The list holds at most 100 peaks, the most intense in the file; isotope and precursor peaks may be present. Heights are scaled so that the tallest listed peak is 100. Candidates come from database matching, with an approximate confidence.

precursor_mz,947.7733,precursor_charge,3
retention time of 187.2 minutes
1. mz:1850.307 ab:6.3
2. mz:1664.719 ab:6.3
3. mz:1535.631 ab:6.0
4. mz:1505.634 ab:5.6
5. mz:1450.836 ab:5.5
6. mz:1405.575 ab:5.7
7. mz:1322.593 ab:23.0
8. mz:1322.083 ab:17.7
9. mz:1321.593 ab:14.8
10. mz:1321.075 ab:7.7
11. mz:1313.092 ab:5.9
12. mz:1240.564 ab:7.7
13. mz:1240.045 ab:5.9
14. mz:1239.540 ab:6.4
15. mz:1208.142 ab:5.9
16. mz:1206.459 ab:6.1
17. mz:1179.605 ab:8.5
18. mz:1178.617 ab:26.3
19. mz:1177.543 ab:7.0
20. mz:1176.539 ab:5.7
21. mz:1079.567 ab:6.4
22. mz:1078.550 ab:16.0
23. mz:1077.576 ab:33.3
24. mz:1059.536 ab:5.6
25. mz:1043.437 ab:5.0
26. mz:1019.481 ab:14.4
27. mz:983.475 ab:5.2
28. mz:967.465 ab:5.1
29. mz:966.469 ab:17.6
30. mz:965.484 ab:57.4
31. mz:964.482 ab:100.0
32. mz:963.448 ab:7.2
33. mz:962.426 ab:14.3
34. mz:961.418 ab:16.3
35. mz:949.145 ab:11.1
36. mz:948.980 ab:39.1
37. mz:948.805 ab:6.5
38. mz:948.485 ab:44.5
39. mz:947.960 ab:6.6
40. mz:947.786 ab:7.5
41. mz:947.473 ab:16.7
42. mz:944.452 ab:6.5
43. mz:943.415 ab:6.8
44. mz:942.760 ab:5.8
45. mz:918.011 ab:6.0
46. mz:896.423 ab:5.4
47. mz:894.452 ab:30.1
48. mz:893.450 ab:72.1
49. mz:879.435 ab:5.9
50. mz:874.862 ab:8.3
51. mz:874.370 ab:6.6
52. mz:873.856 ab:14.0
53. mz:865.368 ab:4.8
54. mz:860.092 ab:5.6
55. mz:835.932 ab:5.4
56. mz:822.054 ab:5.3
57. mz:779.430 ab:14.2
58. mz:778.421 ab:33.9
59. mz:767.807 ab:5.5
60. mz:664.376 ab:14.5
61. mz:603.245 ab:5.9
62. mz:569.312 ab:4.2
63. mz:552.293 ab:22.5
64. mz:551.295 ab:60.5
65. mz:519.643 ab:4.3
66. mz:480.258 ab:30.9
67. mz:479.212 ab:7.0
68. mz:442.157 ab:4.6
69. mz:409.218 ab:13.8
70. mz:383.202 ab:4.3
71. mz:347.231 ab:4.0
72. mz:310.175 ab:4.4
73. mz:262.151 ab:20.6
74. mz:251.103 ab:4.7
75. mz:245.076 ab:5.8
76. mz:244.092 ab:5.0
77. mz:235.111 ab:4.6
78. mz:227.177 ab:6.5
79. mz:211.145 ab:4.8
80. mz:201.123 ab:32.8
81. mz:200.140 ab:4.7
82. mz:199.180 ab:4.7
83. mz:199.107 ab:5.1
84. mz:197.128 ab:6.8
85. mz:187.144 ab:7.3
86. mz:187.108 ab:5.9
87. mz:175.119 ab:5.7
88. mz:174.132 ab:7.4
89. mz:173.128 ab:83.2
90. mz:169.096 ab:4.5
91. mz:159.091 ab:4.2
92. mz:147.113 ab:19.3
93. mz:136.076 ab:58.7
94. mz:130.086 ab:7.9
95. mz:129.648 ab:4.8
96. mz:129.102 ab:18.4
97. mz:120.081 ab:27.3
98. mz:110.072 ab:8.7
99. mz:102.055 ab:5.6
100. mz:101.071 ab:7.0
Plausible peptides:
#1 SIYDYYRSGANDEETLADNIAAFSR	99%
PTMs: none; Chemical formula: C123H181N33O45; Calculated monoisotopic mass: 2840.2889 Da; Precursor mass error: +3.2 ppm; Backbone bonds with an ion: 15 of 24; Observed mass: 2840.298 Da
Peak labels: 102.055 is imm. E | 120.081 is imm. F | 136.076 is imm. Y | 173.128 is a2 | 174.132 is a2 M+1 | 175.119 is y1 | 201.123 is b2 | 245.076 is internal DE | 262.151 is y2 | 409.218 is y3 | 442.157 is internal YDY | 479.212 is b4 | 480.258 is y4 | 551.295 is y5 | 552.293 is y5 M+1 | 664.376 is y6 | 778.421 is y7 | 779.430 is y7 M+1 | 873.856 is b15-H2O^2 | 874.370 is b15-NH3^2 | 893.450 is y8 | 894.452 is y8 M+1 | 943.415 is b7-H2O | 964.482 is y9 | 965.484 is y9 M+1 | 1077.576 is y10 | 1176.539 is b10 | 1177.543 is b10 M+1 | 1178.617 is y11 | 1239.540 is y22^2 | 1240.045 is y22^2 M+1 | 1321.075 is y23^2

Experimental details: Species sampled: Homo sapiens. Recorded for this sample: method: Q Exactive, LC-MS/MS. The proteins had been digested by trypsin. The peptide ions were fragmented by HCD.